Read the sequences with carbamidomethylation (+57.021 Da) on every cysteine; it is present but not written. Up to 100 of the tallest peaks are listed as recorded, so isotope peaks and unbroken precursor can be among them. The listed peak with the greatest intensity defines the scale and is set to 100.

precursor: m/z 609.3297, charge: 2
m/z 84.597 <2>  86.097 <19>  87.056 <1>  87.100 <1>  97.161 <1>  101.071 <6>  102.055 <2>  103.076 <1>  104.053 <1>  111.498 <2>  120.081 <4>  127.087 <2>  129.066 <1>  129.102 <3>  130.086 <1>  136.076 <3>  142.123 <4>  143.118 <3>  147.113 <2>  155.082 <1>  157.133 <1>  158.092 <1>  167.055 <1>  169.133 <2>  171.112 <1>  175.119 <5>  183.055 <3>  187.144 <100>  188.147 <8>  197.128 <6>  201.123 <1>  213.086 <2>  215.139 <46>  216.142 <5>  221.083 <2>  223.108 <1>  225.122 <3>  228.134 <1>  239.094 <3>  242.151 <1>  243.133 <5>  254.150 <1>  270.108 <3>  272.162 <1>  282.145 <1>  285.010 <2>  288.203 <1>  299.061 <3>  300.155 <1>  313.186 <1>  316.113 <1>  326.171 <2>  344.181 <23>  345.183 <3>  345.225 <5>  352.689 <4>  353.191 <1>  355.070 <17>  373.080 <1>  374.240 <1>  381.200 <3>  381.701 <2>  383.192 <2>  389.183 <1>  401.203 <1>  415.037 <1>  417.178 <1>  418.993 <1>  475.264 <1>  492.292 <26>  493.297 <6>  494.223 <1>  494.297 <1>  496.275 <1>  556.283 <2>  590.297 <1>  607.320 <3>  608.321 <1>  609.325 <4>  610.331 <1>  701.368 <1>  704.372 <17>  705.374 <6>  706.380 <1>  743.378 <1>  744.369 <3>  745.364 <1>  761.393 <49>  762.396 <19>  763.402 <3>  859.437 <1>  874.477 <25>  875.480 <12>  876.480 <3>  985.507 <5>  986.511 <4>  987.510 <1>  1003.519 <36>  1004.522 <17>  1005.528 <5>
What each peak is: 86.10 = immonium L/I, 87.10 = immonium L/I iso1, 102.06 = immonium E, 120.08 = immonium F, 127.09 = internal-GP-CO, 143.12 = internal-IG-CO, 155.08 = internal-GP, 158.09 = y1-NH3, 171.11 = internal-IG, 175.12 = y1, 187.14 = a2, 188.15 = a2 iso1, 197.13 = b2-H2O, 213.09 = internal-PD, 215.14 = b2, 216.14 = b2 iso1, 225.12 = internal-IE-H2O, 243.13 = internal-IE, 270.11 = internal-GPD, 282.15 = internal-EIG-H2O, 288.20 = y2, 300.16 = internal-EIG, 326.17 = b3-H2O, 344.18 = b3, 345.18 = b3 iso1, 345.23 = y3, 352.69 = y6^2+, 353.19 = y6^2+ iso1, 381.20 = y7^2+, 381.70 = y7^2+ iso1, 383.19 = internal-IGPD, 417.18 = internal-GPDF, 475.26 = y4-NH3, 492.29 = y4, 493.30 = y4 iso1, 494.30 = y4 iso2, 496.28 = b5-H2O, 590.30 = y5-NH3, 607.32 = y5, 608.32 = y5 iso1, 609.33 = precursor^2+, 704.37 = y6, 705.37 = y6 iso1, 706.38 = y6 iso2, 743.38 = y7-H2O, 744.37 = y7-NH3, 761.39 = y7, 762.40 = y7 iso1, 763.40 = y7 iso2, 874.48 = y8, 875.48 = y8 iso1, 876.48 = y8 iso2, 985.51 = y9-H2O, 986.51 = y9-H2O iso1, 987.51 = y9-H2O iso2, 1003.52 = y9, 1004.52 = y9 iso1, 1005.53 = y9 iso2
Match: TIEIGPDFGLR 99%
Theoretical neutral mass: 1216.6452 Da; Precursor error: -0.3 ppm; Observed mass: 1216.645 Da

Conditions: The sample is from Segatella baroniae B14. The peptides come from proteins digested with trypsin. Spectra from Q Exactive HF, fragmentation method HCD.